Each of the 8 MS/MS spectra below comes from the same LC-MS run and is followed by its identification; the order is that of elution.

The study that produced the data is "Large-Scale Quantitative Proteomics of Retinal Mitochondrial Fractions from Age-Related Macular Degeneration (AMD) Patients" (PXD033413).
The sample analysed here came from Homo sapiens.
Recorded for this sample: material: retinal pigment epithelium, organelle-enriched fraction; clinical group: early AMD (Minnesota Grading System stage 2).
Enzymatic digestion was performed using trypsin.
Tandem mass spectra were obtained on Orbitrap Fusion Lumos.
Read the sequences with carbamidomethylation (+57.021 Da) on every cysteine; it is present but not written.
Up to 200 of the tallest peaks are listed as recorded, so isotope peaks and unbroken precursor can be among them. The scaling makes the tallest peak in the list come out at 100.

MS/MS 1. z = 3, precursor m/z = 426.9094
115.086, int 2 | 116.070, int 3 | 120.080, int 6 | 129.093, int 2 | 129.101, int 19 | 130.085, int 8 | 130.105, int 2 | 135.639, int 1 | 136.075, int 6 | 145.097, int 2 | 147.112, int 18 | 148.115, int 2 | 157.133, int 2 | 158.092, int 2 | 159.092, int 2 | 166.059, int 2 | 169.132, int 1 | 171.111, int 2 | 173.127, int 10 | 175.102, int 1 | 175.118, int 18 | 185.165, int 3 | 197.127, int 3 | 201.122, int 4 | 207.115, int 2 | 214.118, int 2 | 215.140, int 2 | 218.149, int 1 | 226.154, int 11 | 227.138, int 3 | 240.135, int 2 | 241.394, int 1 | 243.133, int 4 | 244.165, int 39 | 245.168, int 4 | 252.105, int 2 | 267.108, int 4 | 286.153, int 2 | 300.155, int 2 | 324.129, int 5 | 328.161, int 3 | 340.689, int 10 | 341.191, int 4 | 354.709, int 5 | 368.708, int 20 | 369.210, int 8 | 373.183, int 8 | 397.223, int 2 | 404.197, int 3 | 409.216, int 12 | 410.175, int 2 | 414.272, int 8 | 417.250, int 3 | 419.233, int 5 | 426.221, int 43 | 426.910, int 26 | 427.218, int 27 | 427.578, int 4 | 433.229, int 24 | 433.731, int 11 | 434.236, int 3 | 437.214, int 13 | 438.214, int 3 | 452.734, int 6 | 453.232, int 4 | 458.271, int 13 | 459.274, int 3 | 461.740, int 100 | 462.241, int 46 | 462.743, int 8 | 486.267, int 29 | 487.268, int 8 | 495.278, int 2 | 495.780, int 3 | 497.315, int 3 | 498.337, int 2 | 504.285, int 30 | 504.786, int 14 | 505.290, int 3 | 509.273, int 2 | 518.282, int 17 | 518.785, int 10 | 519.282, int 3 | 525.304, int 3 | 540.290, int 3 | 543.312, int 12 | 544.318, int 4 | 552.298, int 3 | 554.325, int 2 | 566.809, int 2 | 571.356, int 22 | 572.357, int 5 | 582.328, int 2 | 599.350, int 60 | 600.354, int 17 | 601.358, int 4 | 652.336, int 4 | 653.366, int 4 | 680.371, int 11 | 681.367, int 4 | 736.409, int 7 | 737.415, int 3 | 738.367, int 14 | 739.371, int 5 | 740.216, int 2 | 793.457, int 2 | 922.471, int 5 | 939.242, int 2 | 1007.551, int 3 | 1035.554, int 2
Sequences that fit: {"RESLLHEGLPK": 0.99}
Chemical formula: C56H95N17O17
Intensity explained: 71%
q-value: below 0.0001
Explained peaks:
129.101 y(1)-H2O
130.085 y(1)-NH3
130.105 y(1)-H2O iso1
147.112 y(1)
148.115 y(1) iso1
171.111 int GL
173.127 int SL-CO
201.122 int SL
226.154 y(2)-H2O
227.138 y(2)-NH3
244.165 y(2)
245.168 y(2) iso1
267.108 int HE
286.153 b(2)
300.155 int EGL
324.129 int HEG
340.689 y(6)(2+)
341.191 y(6)(2+) iso1
368.708 b(6)(2+)
369.210 b(6)(2+) iso1
373.183 b(3)
414.272 y(4)
426.910 parent(3+)
433.229 b(7)(2+)
433.731 b(7)(2+) iso1
434.236 b(7)(2+) iso2
437.214 int LHEG
438.214 int LHEG iso1
452.734 b(8)-H2O(2+)
453.232 b(8)-H2O(2+) iso1
458.271 a(4)
459.274 a(4) iso1
461.740 b(8)(2+)
462.241 b(8)(2+) iso1
462.743 b(8)(2+) iso2
486.267 b(4)
487.268 b(4) iso1
509.273 b(9)-H2O(2+)
518.282 b(9)(2+)
518.785 b(9)(2+) iso1
519.282 b(9)(2+) iso2
525.304 y(5)-H2O
543.312 y(5)
544.318 y(5) iso1
566.809 b(10)(2+)
571.356 a(5)
572.357 a(5) iso1
582.328 b(5)-NH3
599.350 b(5)
600.354 b(5) iso1
601.358 b(5) iso2
680.371 y(6)
736.409 b(6)
737.415 b(6) iso1
793.457 y(7)
922.471 b(8)
1035.554 b(9)

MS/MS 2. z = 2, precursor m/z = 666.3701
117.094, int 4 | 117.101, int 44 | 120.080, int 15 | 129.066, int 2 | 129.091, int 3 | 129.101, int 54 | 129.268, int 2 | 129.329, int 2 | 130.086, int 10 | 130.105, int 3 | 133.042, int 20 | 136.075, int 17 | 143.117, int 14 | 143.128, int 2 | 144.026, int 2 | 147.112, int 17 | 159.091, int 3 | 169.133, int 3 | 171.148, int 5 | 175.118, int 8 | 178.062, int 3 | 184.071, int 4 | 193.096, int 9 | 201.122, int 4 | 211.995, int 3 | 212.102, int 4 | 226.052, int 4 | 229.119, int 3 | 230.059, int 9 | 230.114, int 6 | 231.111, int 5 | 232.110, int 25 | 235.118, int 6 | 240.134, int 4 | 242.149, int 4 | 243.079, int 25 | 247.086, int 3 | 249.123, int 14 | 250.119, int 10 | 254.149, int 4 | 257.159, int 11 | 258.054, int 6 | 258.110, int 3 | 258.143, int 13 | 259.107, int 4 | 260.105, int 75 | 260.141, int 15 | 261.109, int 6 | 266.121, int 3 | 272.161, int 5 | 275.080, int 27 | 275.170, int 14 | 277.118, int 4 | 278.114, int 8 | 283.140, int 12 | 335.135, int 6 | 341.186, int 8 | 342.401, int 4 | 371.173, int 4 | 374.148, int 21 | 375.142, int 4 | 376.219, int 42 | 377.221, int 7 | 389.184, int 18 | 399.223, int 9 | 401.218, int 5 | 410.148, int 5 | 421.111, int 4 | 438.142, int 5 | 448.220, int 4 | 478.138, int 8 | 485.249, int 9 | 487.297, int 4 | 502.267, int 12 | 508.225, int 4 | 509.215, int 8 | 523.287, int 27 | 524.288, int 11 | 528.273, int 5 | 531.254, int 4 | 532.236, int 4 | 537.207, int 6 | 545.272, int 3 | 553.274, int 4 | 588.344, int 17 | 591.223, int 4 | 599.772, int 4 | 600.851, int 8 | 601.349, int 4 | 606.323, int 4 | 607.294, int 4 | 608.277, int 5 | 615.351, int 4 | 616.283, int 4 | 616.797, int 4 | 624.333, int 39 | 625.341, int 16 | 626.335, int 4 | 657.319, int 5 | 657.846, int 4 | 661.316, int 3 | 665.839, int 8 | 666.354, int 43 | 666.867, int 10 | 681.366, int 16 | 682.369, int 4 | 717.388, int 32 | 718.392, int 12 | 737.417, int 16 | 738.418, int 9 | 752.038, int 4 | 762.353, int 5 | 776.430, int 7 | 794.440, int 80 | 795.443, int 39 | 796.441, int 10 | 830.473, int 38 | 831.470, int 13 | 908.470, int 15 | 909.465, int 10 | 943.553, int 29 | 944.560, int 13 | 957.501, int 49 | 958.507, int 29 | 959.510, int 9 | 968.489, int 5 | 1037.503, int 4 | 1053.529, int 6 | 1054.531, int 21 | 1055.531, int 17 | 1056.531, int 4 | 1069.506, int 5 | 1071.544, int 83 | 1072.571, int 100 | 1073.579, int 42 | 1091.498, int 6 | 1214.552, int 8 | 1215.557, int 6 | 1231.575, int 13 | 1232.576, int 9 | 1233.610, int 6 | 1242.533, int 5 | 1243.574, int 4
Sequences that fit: {"MKELLETVVNR": 0.90}
Chemical formula: C57H102N16O18S
Intensity explained: 13%
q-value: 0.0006
Explained peaks:
175.118 y(1)
260.141 b(2)
371.173 b(3)-H2O
389.184 b(3)
487.297 y(4)
502.267 b(4)
588.344 y(5)
600.851 y(10)(2+)
601.349 y(10)(2+) iso1
615.351 b(5)
717.388 y(6)
718.392 y(6) iso1
830.473 y(7)
831.470 y(7) iso1
943.553 y(8)
944.560 y(8) iso1
Probably co-isolated: VCNYGLTFTQK (2+), giving y(1) 147.112, b(2) 260.105, y(2) 275.170, b(3) 374.148, y(3) 376.219, y(4) 523.287, b(4) 537.207, y(5) 624.333, y(6) 737.417, y(7) 794.440, y(8) 957.501, y(9) 1071.544, y(10) 1231.575

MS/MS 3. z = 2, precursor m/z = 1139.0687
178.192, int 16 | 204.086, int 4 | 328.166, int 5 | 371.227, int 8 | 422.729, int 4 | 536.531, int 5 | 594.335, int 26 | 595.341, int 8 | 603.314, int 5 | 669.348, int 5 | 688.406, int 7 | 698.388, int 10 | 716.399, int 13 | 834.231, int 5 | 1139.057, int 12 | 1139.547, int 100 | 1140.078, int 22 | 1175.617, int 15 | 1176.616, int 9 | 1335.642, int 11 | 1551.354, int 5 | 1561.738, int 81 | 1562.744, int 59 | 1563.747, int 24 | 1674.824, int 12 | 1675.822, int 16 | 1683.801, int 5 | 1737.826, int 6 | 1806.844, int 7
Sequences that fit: {"EKLTMLPECPEGAGGLPPPQR": 0.90}
Chemical formula: C98H161N27O31S2
Intensity explained: 61%
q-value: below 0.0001
Explained peaks:
371.227 b(3)
594.335 y(5)
595.341 y(5) iso1
603.314 b(5)
688.406 a(6)
698.388 b(6)-H2O
716.399 b(6)
1175.617 y(12)
1176.616 y(12) iso1
1335.642 y(13)
1561.738 y(15)
1562.744 y(15) iso1
1563.747 y(15) iso2
1674.824 y(16)
1675.822 y(16) iso1
1683.801 b(16)

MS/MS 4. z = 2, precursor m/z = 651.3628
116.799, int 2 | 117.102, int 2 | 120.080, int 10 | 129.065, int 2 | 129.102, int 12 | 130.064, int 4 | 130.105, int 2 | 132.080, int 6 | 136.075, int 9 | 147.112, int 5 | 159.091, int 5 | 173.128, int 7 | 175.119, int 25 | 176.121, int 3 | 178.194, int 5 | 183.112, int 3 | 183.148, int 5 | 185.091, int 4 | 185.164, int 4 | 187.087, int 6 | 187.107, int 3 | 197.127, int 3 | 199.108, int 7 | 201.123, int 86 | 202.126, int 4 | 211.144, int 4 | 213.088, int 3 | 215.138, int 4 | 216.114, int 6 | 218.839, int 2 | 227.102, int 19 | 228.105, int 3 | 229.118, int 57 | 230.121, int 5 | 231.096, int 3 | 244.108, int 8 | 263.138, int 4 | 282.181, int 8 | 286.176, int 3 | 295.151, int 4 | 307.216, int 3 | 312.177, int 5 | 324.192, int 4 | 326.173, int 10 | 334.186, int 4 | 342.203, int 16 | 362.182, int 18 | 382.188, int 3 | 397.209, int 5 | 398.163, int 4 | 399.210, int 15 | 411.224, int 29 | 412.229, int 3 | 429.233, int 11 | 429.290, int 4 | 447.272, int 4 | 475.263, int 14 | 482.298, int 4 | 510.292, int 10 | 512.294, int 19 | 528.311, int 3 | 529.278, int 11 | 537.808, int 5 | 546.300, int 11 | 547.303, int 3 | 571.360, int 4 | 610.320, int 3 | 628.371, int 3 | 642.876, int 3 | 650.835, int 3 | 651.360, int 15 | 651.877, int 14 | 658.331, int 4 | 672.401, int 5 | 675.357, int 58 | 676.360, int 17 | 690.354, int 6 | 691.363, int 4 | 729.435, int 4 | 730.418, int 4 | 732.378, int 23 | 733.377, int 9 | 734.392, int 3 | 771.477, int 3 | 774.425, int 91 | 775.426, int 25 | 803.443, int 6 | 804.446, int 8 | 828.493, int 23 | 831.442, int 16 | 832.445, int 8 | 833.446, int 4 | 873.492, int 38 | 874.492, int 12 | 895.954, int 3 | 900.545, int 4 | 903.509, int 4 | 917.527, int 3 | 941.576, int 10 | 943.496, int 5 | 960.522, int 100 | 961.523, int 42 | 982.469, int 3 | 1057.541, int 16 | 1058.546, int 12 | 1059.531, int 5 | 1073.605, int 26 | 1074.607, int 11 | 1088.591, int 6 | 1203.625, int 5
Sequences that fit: {"DLLSVVYISHR": 0.99}
Chemical formula: C59H96N16O17
Intensity explained: 61%
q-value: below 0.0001
Explained peaks:
136.075 Y immonium
175.119 y(1)
176.121 y(1) iso1
187.107 int SV
201.123 a(2)
202.126 a(2) iso1
229.118 b(2)
230.121 b(2) iso1
263.138 int VY
286.176 int SVV
295.151 y(2)-NH3
312.177 y(2)
324.192 b(3)-H2O
342.203 b(3)
399.210 y(3)
411.224 b(4)-H2O
412.229 b(4)-H2O iso1
429.233 b(4)
510.292 b(5)-H2O
512.294 y(4)
651.360 parent(2+)
658.331 y(5)-NH3
675.357 y(5)
676.360 y(5) iso1
774.425 y(6)
775.426 y(6) iso1
873.492 y(7)
874.492 y(7) iso1
903.509 b(8)
943.496 y(8)-NH3
960.522 y(8)
961.523 y(8) iso1
1073.605 y(9)
1074.607 y(9) iso1

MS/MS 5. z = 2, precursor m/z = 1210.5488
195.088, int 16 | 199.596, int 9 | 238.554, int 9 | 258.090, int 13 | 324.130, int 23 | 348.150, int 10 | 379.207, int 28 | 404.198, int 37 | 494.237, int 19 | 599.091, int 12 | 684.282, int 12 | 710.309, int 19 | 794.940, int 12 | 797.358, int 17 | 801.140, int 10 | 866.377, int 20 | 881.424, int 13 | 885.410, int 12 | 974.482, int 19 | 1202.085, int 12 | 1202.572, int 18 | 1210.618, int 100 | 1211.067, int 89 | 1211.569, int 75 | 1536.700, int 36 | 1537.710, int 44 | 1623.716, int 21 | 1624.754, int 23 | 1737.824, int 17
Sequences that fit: {"HGESICLSPCNTLAAVTDDFGR": 0.90}
Chemical formula: C100H158N30O36S2
Intensity explained: 36%
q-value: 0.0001
Explained peaks:
195.088 b(2)
258.090 int PC
324.130 b(3)
379.207 y(3)
494.237 y(4)
684.282 b(6)
710.309 y(6)
797.358 b(7)
866.377 b(8)-H2O
1536.700 y(14)
1537.710 y(14) iso1
1623.716 y(15)

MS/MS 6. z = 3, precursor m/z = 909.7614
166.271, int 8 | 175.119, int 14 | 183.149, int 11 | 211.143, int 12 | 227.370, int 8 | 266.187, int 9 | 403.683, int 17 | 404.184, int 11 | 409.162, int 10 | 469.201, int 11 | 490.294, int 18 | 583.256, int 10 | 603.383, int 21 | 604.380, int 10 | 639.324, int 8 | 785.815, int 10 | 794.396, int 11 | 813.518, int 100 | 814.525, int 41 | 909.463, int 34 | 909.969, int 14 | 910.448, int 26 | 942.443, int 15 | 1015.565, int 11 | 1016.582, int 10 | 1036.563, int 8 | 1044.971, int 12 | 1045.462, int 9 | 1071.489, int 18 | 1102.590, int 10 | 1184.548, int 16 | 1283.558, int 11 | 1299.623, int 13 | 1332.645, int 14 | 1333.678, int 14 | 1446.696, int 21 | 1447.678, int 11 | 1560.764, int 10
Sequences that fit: {"[Gln->pyro-Glu]-QSFPPVCTHNMLDDSSDPILTTIR": 0.90}
Chemical formula: C117H183N31O40S2
Intensity explained: 46%
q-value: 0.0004
Explained peaks:
175.119 y(1)
183.149 int PI-CO
211.143 int PI
490.294 y(4)
603.383 y(5)
639.324 b(6)
813.518 y(7)
814.525 y(7) iso1
1015.565 y(9)
1044.971 y(18)(2+)
1102.590 y(10)
1299.623 y(23)-H2O(2+)
1332.645 y(12)

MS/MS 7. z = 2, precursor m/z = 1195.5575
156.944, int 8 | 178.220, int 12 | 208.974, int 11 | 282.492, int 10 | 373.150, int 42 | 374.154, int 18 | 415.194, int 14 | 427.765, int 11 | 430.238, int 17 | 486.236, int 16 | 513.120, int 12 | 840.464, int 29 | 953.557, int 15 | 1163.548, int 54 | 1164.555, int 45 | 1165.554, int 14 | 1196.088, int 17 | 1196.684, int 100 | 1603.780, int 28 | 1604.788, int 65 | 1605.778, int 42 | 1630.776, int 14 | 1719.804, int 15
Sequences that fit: {"AWDLWDPETLPAEYCLPSAR": 0.90}
Chemical formula: C109H156N26O33S
Intensity explained: 41%
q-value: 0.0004
Explained peaks:
373.150 b(3)
374.154 b(3) iso1
415.194 int WDL
430.238 y(4)
486.236 b(4)
1163.548 y(10)
1164.555 y(10) iso1
1165.554 y(10) iso2
1603.780 y(14)

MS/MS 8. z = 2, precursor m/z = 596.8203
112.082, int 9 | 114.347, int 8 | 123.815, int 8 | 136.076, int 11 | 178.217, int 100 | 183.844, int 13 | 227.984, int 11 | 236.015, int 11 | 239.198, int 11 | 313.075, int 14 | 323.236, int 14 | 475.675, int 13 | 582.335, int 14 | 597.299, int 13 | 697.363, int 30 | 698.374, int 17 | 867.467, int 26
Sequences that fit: {"[Gln->pyro-Glu]-QTIGLDFFLR": 0.90}
Chemical formula: C57H85N13O15
Intensity explained: 22%
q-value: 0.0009
Explained peaks:
582.335 y(4)
697.363 y(5)
867.467 y(7)